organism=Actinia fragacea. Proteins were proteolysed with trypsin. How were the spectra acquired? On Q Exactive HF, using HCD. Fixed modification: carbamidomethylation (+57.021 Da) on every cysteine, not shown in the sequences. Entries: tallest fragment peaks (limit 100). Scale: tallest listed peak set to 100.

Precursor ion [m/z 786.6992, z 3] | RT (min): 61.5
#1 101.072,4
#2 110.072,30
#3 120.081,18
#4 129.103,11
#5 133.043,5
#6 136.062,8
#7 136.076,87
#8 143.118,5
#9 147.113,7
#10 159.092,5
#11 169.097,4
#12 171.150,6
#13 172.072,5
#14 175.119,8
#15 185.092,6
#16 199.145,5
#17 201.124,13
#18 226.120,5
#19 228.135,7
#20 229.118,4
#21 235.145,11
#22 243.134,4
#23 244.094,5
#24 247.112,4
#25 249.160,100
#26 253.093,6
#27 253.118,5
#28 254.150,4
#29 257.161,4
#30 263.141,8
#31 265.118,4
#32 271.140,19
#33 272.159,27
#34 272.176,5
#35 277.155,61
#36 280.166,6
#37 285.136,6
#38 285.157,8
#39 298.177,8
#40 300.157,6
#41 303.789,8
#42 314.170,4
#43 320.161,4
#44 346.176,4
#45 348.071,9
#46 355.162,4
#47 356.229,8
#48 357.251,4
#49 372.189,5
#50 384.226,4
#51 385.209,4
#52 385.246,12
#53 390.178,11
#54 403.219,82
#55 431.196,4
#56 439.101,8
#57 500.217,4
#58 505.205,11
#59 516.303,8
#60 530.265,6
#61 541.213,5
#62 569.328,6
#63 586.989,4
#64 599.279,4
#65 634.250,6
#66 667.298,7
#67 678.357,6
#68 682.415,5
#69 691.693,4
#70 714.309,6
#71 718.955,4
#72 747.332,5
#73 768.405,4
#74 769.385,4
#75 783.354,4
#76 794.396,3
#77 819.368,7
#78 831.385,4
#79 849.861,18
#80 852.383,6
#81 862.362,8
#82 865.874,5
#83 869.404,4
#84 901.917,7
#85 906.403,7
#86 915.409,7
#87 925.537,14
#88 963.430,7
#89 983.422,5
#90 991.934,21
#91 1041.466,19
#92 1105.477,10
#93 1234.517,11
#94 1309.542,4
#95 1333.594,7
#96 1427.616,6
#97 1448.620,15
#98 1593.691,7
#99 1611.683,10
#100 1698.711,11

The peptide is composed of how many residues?
The peptide has 20 residues.

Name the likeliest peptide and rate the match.
IYVGNLSYDVEDKDLEDHFS [0.99]

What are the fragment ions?
- 110.072: imm(H)
- 120.081: imm(F)
- 136.076: imm(Y)
- 172.072: GN internal
- 201.124: LS internal
- 228.135: NL internal
- 229.118: VE internal
- 235.145: YV-CO internal
- 243.134: LE internal
- 249.160: a2
- 253.093: DH internal
- 253.118: y2
- 263.141: YV internal
- 271.140: VGN internal
- 277.155: b2
- 285.136: HF internal
- 285.157: GNL internal
- 320.161: YVG internal
- 372.189: GNLS internal
- 384.226: VGNL internal
- 390.178: y3
- 505.205: y4
- 530.265: b5-NH3
- 634.250: y5
- 667.298: y11^2
- 747.332: y6
- 849.861: y14^2
- 862.362: y7
- 906.403: y15^2
- 963.430: y16^2
- 983.422: y17-NH3^2
- 991.934: y17^2
- 1041.466: y18^2
- 1105.477: y9
- 1234.517: y10
- 1333.594: y11
- 1448.620: y12
- 1611.683: y13
- 1698.711: y14

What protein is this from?
Glycine-rich RNA-binding protein-like isoform X1 (LOC116299049, A0A6P8I4P7, Actinia tenebrosa), residues 8 to 27 (not unique: other genes encoding it, 1).

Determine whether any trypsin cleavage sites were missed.
1 missed: after K13.

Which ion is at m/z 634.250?
The ion y5 gives the peak at m/z 634.250; it corresponds to the last 5 residues (EDHFS), charge 1+.